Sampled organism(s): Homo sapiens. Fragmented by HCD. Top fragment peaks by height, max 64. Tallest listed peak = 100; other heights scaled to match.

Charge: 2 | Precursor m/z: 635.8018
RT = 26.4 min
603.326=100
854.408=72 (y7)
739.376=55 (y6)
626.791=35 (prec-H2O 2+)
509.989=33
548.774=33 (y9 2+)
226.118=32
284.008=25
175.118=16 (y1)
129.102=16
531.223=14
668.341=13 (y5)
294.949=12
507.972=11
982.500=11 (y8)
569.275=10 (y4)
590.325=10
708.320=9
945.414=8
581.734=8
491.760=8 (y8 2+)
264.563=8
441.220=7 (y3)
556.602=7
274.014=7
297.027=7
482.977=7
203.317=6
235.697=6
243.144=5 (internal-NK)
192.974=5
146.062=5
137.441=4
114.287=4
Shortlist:
1. [Carbamyl]-MNKDAVQHER 0.90
Modifications: carbamylation on the N-terminus
Theoretical neutral mass: 1269.5884 Da
Error: +0.5 ppm
Intensity explained: 44%
Backbone bonds with an ion: 8 of 9
Protein match: Nuclear receptor subfamily 2 group E member 1 (NR2E1, Q9Y466)
Protein's organism: Homo sapiens
Observed mass: 1269.589 Da
Order not fixed by the main ion series: H8-E9